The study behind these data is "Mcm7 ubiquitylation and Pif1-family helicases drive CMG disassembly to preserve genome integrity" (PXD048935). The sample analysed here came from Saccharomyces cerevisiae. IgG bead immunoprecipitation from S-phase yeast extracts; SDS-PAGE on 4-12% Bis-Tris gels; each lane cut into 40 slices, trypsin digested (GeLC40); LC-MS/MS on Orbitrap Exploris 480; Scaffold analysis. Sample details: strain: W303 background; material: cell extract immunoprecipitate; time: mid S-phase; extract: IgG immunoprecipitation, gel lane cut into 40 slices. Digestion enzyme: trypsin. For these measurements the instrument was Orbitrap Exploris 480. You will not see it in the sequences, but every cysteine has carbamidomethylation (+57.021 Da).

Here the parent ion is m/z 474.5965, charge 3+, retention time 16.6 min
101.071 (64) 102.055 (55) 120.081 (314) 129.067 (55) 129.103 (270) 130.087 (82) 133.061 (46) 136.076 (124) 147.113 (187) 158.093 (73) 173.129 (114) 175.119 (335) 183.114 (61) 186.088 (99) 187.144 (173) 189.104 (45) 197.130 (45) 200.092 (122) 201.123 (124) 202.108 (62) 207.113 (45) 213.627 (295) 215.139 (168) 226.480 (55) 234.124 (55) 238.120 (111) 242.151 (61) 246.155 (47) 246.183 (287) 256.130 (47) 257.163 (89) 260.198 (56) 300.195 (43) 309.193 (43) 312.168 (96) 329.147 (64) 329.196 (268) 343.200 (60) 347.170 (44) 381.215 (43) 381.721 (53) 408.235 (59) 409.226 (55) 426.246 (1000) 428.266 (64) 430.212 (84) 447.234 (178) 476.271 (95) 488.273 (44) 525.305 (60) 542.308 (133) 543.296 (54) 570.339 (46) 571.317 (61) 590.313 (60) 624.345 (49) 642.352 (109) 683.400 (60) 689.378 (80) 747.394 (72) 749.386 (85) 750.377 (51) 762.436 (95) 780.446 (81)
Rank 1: VTLQEAPGTVPPGR
Certainty: 0.99
Mods: none
Calculated mass: 1420.7674 Da
Bonds covered: 7 of 13
Protein match: DNA replication licensing factor MCM2 (MCM2, P29469)
Species: Saccharomyces cerevisiae
Neutral mass: 1420.768 Da
Residues whose order the peaks leave open: V1-T2, L3-E5, P7-T9, P12-G13
Peak assignments: 101.071 = imm. Q | 102.055 = imm. E | 158.093 = y1-NH3 | 173.129 = a2 | 175.119 = y1 | 183.114 = b2-H2O | 187.144 = int TL-CO | 197.130 = int VP | 201.123 = b2 | 213.627 = y4++ | 215.139 = int TL | 238.120 = int PGT-H2O | 242.151 = int LQ | 256.130 = int PGT | 312.168 = y3-NH3 | 329.147 = int QEA | 329.196 = y3 | 343.200 = int TLQ | 381.721 = y8-H2O++ | 408.235 = y4-H2O | 409.226 = y4-NH3 | 426.246 = y4 | 525.305 = y5 | 571.317 = b5 | 624.345 = b6-H2O | 642.352 = b6 | 762.436 = y8-H2O | 780.446 = y8